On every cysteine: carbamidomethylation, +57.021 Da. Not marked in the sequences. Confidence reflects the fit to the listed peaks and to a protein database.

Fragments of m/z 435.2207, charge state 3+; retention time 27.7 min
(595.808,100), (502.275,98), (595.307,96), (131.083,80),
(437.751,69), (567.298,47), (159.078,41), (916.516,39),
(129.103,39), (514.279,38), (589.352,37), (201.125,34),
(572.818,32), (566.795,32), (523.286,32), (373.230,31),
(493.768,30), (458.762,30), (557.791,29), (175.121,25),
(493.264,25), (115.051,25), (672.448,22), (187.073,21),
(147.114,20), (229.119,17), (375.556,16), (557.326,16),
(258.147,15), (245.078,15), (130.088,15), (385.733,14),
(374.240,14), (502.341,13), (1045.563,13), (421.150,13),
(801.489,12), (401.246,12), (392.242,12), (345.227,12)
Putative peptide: GGGQ(deam)EERPFVAR
Reliability: 0.99
Next best: -
PTMs: deamidation on Q4
Calculated monoisotopic mass: 1302.6317 Da
Precursor error: +6.6 ppm
Intensity explained: 47%
Source protein: Ketosamine-3-kinase (FN3KRP, Q9HA64)
Location: 131-142
Organism: Homo sapiens
Marked peaks:
(595.808,100) = y10++ isotope, (502.275,98) = y8++, (595.307,96) = y10++, (131.083,80) = n/a,
(437.751,69) = y7++, (567.298,47) = n/a, (159.078,41) = n/a, (916.516,39) = n/a,
(129.103,39) = n/a, (514.279,38) = n/a, (589.352,37) = y5+, (201.125,34) = n/a,
(572.818,32) = n/a, (566.795,32) = y9++, (523.286,32) = n/a, (373.230,31) = y6++,
(493.768,30) = y8-H2O++ isotope, (458.762,30) = n/a, (557.791,29) = y9-H2O++, (175.121,25) = y1+,
(493.264,25) = y8-H2O++, (115.051,25) = b2+, (672.448,22) = n/a, (187.073,21) = n/a,
(147.114,20) = n/a, (229.119,17) = n/a, (375.556,16) = n/a, (557.326,16) = n/a,
(258.147,15) = n/a, (245.078,15) = n/a, (130.088,15) = n/a, (385.733,14) = n/a,
(374.240,14) = n/a, (502.341,13) = n/a, (1045.563,13) = n/a, (421.150,13) = n/a,
(801.489,12) = n/a, (401.246,12) = n/a, (392.242,12) = n/a, (345.227,12) = y3+

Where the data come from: Sample organism: Homo sapiens. Protein digestion was performed with trypsin. The fragments were produced by HCD.